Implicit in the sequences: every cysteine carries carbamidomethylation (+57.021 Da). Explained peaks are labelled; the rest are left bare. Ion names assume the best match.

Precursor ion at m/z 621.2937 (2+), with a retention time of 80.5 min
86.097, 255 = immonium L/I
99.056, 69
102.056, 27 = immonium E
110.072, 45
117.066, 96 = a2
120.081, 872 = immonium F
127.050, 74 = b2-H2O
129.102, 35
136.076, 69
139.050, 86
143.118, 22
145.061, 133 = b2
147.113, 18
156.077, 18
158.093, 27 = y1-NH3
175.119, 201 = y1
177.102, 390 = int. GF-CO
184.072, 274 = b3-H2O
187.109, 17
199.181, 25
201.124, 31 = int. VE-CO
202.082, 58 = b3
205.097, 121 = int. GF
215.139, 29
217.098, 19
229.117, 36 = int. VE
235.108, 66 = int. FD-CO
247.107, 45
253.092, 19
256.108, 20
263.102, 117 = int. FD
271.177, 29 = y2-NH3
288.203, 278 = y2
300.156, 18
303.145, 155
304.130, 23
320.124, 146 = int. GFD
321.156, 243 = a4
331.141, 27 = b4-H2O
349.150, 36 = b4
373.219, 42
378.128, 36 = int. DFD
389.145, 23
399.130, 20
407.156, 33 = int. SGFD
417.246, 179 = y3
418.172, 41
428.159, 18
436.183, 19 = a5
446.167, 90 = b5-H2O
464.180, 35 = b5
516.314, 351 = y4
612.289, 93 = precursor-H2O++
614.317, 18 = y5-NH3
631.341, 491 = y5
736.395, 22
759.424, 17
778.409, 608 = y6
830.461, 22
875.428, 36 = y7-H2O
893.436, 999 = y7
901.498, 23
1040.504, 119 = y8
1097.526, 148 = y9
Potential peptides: {"GSGFDFDVELR": "99%"}
Modified residues: none; Formula: C55H80N14O19; Error: +0.3 ppm; Intensity explained: 88%; Cleavages seen: 9 of 10; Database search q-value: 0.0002

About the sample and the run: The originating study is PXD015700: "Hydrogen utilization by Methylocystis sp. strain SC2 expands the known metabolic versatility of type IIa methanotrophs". The analysed material came from Methylocystis hydrogenophila. Recorded for this sample: strain: SC2; material: cells. Peptides were generated by digestion with trypsin. These spectra were measured on Q Exactive.